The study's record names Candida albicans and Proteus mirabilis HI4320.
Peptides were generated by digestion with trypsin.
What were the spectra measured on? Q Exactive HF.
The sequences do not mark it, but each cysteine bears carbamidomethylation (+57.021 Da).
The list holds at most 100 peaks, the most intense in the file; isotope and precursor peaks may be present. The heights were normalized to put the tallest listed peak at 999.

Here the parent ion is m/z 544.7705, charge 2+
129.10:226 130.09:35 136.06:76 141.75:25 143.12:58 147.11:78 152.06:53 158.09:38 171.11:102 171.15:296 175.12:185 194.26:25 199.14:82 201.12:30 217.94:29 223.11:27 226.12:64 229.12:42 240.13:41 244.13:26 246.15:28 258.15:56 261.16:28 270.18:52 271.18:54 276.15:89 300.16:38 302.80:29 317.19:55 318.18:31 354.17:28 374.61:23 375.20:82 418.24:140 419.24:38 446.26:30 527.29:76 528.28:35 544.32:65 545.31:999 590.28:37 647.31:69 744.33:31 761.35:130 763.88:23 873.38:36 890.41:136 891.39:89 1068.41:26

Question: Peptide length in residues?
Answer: It contains 11 residues.

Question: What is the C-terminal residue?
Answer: The residue is arginine (R).

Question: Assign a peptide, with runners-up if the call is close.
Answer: VVENGGDTAAR
Est. probability: 99%
Alternatives: none

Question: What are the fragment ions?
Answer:
- y1+, 175.12
- y2+, 246.15
- y3+, 317.19
- y4+, 418.24
- y6+, 590.28
- y7+, 647.31
- y8+, 761.35
- y9+, 890.41
- b2+, 199.14
- y1-NH3+, 158.09
- y8-NH3+, 744.33
- y9-NH3+, 873.38
- a2+, 171.15
- VE-CO internal, 201.12
- TAA-H2O internal, 226.12
- VE internal, 229.12
- TAA internal, 244.13
- y4+ 13C, 419.24

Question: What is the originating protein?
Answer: Probable alcohol dehydrogenase (PMI0657, B4ESZ6, Proteus mirabilis), residues 230 to 240.

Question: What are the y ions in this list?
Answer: y1, y2, y3, y4, y6, y7, y8 and y9.

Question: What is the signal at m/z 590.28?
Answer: You are looking at y6+ at m/z 590.28, which corresponds to the last 6 residues (GDTAAR), charge 1+.